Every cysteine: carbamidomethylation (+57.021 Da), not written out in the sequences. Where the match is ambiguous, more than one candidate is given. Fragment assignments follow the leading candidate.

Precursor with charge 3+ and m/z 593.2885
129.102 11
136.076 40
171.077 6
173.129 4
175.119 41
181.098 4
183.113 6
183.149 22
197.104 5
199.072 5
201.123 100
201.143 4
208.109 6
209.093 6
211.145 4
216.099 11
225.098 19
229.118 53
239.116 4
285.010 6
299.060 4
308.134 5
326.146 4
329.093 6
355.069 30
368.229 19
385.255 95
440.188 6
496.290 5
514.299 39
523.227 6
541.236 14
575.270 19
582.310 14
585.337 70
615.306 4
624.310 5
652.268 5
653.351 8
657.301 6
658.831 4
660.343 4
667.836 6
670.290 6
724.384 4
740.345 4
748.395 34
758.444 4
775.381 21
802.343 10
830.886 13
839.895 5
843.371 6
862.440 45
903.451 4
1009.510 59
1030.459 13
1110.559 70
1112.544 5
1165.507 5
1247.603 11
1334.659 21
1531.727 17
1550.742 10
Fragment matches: 136.076: immonium Y, 175.119: y1, 183.149: PL-CO internal, 197.104: SH-CO internal, 201.123: a2, 211.145: PL internal, 216.099: SQ internal, 225.098: SH internal, 229.118: b2, 239.116: HT internal, 308.134: SHT-H2O internal, 326.146: SHT internal, 368.229: y3-NH3, 385.255: y3, 440.188: SQSH internal, 496.290: y4-H2O, 514.299: y4, 585.337: y5, 615.306: y10-H2O(2+), 624.310: y10(2+), 667.836: y11(2+), 748.395: y6, 775.381: y13(2+), 830.886: y14-H2O(2+), 839.895: y14(2+), 862.440: y7, 1009.510: y8, 1030.459: b9, 1110.559: y9, 1334.659: y11, 1531.727: y13-H2O
Potential peptides: {"VESQSHTFNYAEPLR": "very high"}
Modified residues: none | Formula: C78H116N22O26 | Precursor error: +0.3 ppm | Intensity explained: 78% | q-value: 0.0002 | Species: Verticillium dahliae | Residues whose order the peaks leave open: S3-Q4, P13-L14

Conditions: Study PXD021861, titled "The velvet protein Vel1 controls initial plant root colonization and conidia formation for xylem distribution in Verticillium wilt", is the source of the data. Source organism: Verticillium dahliae JR2. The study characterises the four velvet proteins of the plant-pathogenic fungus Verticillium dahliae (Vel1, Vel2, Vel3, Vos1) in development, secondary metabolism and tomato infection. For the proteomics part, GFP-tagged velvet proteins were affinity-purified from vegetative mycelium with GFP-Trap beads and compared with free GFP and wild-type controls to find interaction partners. Mycelium grown 72 h in potato dextrose medium; lysate GFP-Trap pull-down, glycine elution, chloroform-methanol precipitation, RapiGest, trypsin digestion, StageTip cleanup; nanoLC on PepMap C18 50 cm column, Q Exactive HF, HCD, label-free quantification. Digestion: trypsin. The peptides were measured on Q Exactive HF. These are deconvoluted peaks, so an ion of higher charge, the precursor included, can appear at its 1+ m/z.